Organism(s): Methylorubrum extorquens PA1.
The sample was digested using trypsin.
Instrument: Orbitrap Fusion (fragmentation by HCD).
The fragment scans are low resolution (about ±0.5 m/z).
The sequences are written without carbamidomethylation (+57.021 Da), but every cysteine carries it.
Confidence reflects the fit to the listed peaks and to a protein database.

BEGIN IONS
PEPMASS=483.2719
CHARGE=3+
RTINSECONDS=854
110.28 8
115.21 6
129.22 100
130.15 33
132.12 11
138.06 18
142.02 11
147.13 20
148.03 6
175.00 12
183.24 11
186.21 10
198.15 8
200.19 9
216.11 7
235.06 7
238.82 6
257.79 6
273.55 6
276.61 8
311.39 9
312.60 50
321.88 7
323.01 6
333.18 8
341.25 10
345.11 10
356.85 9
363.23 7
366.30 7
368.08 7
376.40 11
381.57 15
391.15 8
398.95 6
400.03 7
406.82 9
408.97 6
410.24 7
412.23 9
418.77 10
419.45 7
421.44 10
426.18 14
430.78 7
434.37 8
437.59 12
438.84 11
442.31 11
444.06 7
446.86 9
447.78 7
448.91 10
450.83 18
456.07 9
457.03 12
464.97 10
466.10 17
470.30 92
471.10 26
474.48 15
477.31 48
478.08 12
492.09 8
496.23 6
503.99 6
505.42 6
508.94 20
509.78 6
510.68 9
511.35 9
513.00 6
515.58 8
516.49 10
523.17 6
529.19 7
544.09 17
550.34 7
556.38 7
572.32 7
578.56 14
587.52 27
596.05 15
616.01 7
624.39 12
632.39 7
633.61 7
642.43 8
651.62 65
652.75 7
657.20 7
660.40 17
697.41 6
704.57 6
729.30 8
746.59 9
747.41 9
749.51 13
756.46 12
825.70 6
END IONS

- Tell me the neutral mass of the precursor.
  Subtract 1.00728 from the m/z and multiply the result by 3: 1446.794 Da.

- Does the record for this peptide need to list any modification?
  Modifications to report: none.

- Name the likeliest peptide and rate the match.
  VRRPDTVDFSKK (prob. 99%)

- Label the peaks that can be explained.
  y1 147.13, b3 412.23, b9++ 544.09, b10++ 587.52, b11++ 651.62, b5++ or y5++ 312.60, y8++ or b8++ 470.30, y5 or b5 624.39, p-H2O+++ 477.31

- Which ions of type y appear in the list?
  y1.

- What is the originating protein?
  Amidinotransferase (gatm, A0A1S1P0T0), residues 118 to 129.

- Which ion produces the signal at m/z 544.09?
  The identity of the m/z 544.09 peak is b9++: the first 9 residues (VRRPDTVDF), charge 2+.

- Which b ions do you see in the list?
  b3, b9, b10 and b11.